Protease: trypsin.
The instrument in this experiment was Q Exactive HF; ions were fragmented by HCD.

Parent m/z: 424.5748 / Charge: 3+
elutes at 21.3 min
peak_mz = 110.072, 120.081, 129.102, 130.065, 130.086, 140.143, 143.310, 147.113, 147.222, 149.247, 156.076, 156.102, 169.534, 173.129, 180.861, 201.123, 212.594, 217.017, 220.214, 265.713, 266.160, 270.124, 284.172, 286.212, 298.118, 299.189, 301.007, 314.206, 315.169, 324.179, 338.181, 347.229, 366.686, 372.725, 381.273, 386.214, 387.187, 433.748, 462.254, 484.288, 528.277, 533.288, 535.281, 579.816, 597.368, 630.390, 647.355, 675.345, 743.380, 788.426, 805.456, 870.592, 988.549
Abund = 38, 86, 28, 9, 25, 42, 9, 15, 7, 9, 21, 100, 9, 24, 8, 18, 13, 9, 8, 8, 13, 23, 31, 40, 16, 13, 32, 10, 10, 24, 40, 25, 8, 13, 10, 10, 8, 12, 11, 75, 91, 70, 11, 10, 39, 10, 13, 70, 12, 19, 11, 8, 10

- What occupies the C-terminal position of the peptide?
  The residue is lysine (K).

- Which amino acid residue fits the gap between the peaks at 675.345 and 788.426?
  The observed gap, 113.081, agrees with the residue mass of leucine or isoleucine (L/I), 113.084.

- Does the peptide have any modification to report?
  Yes. The peptide carries the following: lactylation on K7.

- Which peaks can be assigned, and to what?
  [(147.113, "y1"), (284.172, "y2"), (484.288, "y3"), (597.368, "y4"), (299.189, "y4++"), (372.725, "y5++"), (579.816, "y8++"), (528.277, "b4"), (675.345, "b5"), (788.426, "b6"), (988.549, "b7"), (129.102, "y1-H2O"), (130.086, "y1-NH3"), (266.160, "y2-H2O"), (647.355, "a5"), (286.212, "int LK[Lactyl]-CO"), (314.206, "int LK[Lactyl]"), (338.181, "int K[Lactyl]H"), (110.072, "Imm-H"), (120.081, "Imm-F")]

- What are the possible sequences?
  LREEFLK[Lactyl]HK
Est. probability: 0.90